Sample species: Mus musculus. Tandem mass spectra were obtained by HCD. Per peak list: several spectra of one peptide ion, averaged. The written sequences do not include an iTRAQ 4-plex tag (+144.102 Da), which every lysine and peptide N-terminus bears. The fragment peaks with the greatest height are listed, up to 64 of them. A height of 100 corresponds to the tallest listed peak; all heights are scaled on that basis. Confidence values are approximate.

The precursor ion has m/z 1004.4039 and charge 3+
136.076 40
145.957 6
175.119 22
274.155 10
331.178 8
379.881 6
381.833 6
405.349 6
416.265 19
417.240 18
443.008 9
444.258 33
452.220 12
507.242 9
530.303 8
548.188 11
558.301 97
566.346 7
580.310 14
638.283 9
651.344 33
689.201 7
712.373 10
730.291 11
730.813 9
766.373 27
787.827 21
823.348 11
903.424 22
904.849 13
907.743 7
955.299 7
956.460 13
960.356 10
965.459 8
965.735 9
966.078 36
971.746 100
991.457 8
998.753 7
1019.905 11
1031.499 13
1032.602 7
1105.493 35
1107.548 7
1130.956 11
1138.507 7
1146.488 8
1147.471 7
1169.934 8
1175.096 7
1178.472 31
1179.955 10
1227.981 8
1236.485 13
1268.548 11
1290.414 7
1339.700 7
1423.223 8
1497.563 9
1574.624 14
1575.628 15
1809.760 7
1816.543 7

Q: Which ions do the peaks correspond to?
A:
- y1, 175.119
- y3, 417.240
- y4, 580.310
- y5, 651.344
- y6, 766.373
- y7, 903.424
- y7++, 452.220
- y8, 1031.499
- y10++, 638.283
- b1, 274.155
- b2, 331.178
- b3, 444.258
- b4, 558.301
- b6, 712.373
- b9, 1105.493
- b10, 1268.548
- y8-H2O++, 507.242
- y13-H3PO4, 1574.624
- y13-H3PO4++, 787.827
- y14-H3PO4++, 823.348
- y17-H3PO4++, 1019.905
- y19-H2O++, 1169.934
- y20-H3PO4++, 1178.472
- a3, 416.265
- a4, 530.303
- parent-H3PO4+++, 971.746
- imm. Y, 136.076
- y13-H3PO4 M+1, 1575.628

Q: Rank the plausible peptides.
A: EGINPGYDDYADS(+79.97)DEDQHDAYLER 99%

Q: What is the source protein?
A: FACT complex subunit SSRP1 (Ssrp1, Q08943), residues 432 to 455.